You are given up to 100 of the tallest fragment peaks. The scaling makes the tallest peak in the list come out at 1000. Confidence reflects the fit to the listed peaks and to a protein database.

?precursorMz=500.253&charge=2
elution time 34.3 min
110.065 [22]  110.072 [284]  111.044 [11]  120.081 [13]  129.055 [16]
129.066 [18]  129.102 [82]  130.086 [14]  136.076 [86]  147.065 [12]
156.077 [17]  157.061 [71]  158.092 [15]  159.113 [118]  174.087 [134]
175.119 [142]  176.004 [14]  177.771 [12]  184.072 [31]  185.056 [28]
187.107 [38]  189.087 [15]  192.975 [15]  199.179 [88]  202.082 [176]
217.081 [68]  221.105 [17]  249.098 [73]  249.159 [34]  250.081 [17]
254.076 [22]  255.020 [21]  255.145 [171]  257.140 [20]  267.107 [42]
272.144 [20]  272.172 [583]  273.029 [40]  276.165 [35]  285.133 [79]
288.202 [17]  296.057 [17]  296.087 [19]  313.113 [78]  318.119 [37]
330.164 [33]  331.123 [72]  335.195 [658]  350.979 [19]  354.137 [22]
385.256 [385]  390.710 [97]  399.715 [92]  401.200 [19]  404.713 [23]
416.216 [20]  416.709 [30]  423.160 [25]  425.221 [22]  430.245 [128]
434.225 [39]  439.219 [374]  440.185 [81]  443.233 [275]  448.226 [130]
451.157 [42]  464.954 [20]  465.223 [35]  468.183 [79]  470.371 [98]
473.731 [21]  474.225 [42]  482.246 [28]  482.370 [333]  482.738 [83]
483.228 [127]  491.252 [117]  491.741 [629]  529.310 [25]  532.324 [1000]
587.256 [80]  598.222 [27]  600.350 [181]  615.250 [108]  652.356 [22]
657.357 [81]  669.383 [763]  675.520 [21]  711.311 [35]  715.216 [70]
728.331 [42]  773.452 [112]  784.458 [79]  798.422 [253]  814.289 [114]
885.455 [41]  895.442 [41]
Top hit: NSQ(deam)HFLPR (99%)
Mods: deamidation on Q3 | Molecular formula: C44H66N14O13 | Calculated mass: 998.4934 Da | Share of listed intensity explained: 66% | Cleavages seen: 7 of 7 | Protein: DNA replication complex GINS protein PSF1 (GINS1, Q14691) | Residues the ladder does not order: none
Marked peaks: 110.072 is immonium H, 120.081 is immonium F, 158.092 is y1-NH3, 174.087 is a2, 175.119 is y1, 184.072 is b2-H2O, 185.056 is b2-NH3, 189.087 is internal SQ(deam)-CO, 202.082 is b2, 217.081 is internal SQ(deam), 255.145 is y2-NH3, 257.140 is internal HF-CO, 267.107 is internal Q(deam)H, 272.172 is y2, 285.133 is internal HF, 313.113 is b3-H2O, 331.123 is b3, 335.195 is y5²⁺, 385.256 is y3, 399.715 is y6²⁺, 434.225 is y7-H2O²⁺, 440.185 is a4, 443.233 is y7²⁺, 451.157 is b4-NH3, 468.183 is b4, 491.252 is prec-H2O²⁺, 491.741 is prec-NH3²⁺, 532.324 is y4, 587.256 is a5, 598.222 is b5-NH3, 615.250 is b5, 652.356 is y5-NH3, 669.383 is y5, 711.311 is b6-NH3, 728.331 is b6, 798.422 is y6, 885.455 is y7

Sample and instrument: Sample: Homo sapiens. Protein cleavage by trypsin. Note that fragmentation was by HCD.